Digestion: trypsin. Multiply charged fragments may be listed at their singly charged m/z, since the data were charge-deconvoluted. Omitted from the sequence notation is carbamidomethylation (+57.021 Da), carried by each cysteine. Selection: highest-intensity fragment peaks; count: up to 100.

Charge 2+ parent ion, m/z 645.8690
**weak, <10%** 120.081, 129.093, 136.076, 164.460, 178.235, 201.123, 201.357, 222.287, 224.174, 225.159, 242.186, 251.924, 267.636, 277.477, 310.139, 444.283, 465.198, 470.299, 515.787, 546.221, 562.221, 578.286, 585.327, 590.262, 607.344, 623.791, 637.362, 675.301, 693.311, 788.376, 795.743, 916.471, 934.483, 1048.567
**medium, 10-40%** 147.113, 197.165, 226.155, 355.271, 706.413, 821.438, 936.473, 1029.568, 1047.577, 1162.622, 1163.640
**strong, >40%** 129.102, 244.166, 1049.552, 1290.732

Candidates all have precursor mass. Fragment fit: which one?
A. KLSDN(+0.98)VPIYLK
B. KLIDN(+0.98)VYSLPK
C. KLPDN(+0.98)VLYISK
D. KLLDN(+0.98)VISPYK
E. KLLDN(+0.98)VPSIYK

B (KLIDN(+0.98)VYSLPK). Matched b and y ion counts: 4 for A, 15 for B, 4 for C, 11 for D and 11 for E.

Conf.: high
Fragment assignments: y1-18 = 129.102, imm Y = 136.076, y1 = 147.113, internal SL = 201.123, b2-18 = 224.174, b2-17 = 225.159, y2-18 = 226.155, b2 = 242.186, y2 = 244.166, b3 = 355.271, y4 = 444.283, internal N(+0.98)VYS = 465.198, b4 = 470.299, b9-17^2+ = 515.787, b5 = 585.327, y5 = 607.344, p-17^2+ = 637.362, y6 = 706.413, y7 = 821.438, b8-18 = 916.471, b8 = 934.483, y8 = 936.473, b9-18 = 1029.568, b9 = 1047.577, y9 = 1049.552, y10 = 1162.622, p = 1290.732